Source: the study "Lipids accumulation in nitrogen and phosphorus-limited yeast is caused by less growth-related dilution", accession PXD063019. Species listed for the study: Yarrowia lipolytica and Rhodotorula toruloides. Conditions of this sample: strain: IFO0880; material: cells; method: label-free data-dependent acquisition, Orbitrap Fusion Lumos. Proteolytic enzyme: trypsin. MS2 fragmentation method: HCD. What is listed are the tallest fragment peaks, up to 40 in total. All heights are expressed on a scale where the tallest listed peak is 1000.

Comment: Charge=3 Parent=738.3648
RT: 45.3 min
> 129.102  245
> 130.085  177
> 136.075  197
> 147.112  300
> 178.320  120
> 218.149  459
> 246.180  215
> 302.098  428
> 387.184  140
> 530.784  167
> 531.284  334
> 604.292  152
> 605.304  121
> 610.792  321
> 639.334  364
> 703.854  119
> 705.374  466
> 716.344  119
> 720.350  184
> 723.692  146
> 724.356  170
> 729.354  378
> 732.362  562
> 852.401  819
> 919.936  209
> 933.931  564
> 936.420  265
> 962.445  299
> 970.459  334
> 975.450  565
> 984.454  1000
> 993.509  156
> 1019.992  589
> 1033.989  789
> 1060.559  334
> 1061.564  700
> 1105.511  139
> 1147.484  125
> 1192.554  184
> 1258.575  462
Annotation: 147.112: y1+ +K, 246.180: y2+ +V, 993.509: y9+, 639.334: y11++ +QR, 703.854: y12++ +E, 936.420: b8+, 610.792: b10++ +QR, 852.401: b15++, 933.931: b16++ +Y, 984.454: b17++ +T, 1033.989: b18++ +V, 129.102: y1-H2O+, 130.085: y1-NH3+, 1019.992: y18-H2O++, 729.354: b13-H2O++, 975.450: b17-H2O++, 732.362: prec-H2O+++, 136.075: immonium Y
Suggested sequence: RGMVFSEEQRPGTPMYTVK
Probability: 90%
Modified residues: none | Formula: C96H153N27O29S2 | Monoisotopic mass: 2212.0769 Da | Share of listed intensity explained: 57% | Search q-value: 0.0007 | Residues the ladder does not order: R1-E7, Q9-R10, P11-M15